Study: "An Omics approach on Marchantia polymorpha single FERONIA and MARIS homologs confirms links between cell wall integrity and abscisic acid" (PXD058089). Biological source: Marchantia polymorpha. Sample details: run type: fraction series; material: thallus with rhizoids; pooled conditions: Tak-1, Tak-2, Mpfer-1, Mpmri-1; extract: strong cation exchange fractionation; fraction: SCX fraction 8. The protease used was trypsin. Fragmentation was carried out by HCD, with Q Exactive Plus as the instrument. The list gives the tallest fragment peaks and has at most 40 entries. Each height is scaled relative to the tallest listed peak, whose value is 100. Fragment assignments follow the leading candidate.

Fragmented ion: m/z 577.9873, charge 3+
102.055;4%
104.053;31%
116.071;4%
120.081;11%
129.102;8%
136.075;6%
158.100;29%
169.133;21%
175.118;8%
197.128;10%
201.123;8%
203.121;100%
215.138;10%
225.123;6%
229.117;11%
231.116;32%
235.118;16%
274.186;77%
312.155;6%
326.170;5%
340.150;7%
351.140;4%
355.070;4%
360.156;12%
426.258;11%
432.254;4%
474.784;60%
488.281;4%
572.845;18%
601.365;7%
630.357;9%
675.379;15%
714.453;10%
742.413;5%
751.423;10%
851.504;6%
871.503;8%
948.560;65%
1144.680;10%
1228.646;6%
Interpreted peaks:
imm. E	102.055
imm. M	104.053
internal PV-CO	169.133
y1	175.118
internal PV	197.128
internal VE-CO	201.123
a2	203.121
internal VE	229.117
b2	231.116
internal PH	235.118
y2	274.186
internal DPV	312.155
internal LDP	326.170
b3	360.156
y7^2+	426.258
y8^2+	474.784
y4	488.281
y10^2+	572.845
y5	601.365
y11^2+	630.357
internal PHLLVD	675.379
y6	714.453
y13-H2O^2+	742.413
y13^2+	751.423
y7	851.504
y8	948.560
y10	1144.680
Call: MVELDPVPHLLVDVR
Probability correct: 0.99
Mods: none | Chemical formula: C78H130N20O22S | Calculated monoisotopic mass: 1730.9389 Da | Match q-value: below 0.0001